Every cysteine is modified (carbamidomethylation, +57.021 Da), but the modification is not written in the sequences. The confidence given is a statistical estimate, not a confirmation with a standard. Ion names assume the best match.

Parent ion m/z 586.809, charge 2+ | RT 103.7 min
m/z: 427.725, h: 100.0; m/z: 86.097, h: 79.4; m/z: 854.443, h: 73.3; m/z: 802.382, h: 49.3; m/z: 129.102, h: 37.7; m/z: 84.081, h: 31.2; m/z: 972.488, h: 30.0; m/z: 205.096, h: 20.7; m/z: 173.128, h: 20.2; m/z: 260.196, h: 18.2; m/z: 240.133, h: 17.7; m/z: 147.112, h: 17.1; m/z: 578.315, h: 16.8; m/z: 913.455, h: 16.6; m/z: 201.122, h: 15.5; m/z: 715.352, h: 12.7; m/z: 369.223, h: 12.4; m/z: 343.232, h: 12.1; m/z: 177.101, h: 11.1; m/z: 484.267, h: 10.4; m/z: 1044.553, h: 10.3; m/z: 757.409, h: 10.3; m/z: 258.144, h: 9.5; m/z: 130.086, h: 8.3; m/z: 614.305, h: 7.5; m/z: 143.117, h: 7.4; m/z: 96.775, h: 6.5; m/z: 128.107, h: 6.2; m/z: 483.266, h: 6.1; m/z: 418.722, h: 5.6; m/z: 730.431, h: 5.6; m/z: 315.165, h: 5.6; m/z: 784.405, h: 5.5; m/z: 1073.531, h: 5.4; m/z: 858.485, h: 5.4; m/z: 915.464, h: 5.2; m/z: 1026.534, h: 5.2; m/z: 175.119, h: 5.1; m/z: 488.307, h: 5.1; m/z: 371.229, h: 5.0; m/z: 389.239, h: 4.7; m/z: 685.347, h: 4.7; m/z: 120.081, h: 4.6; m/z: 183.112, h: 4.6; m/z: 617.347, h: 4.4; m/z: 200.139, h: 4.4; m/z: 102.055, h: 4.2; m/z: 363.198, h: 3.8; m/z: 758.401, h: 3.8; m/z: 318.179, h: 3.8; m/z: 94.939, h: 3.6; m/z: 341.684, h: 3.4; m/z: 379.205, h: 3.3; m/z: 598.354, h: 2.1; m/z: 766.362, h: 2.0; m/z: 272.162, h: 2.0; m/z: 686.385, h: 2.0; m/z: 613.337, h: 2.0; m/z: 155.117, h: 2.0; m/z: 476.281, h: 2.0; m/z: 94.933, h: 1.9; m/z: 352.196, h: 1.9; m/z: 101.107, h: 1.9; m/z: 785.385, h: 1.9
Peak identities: Imm-L/I (86.097), a2 (173.128), y1 (175.119), b2-H2O (183.112), b2 (201.122), b3-H2O (240.133), b3 (258.144), a4 (343.232), y3-NH3 (352.196), y3 (369.223), b4 (371.229), y4 (483.266), y5 (614.305), y6 (715.352), y7 (802.382), y8 (915.464), y9 (972.488), y10 (1073.531)
Candidates, best first:
1) VTGISTMNPPR (99%)
Elemental formula: C49H85N15O16S
Monoisotopic mass: 1171.6019 Da
Matched intensity: 37%
Backbone bonds with an ion: 9 of 10
Measured neutral mass: 1171.603 Da
Order not fixed by the main ion series: none
Further peaks fit a co-eluting peptide: KADQLEVELK/2 at m/z 586.83, with y1 (147.112), b2 (200.139), y2 (260.196), b3 (315.165), y3 (389.239), y4 (488.307), y5 (617.347), b6 (685.347), y6 (730.431), y7 (858.485), b8 (913.455), b9 (1026.534), y9 (1044.553)

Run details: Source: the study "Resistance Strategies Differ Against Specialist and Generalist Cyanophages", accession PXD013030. The proteins had been digested by trypsin. Spectra were recorded on Q Exactive using HCD fragmentation.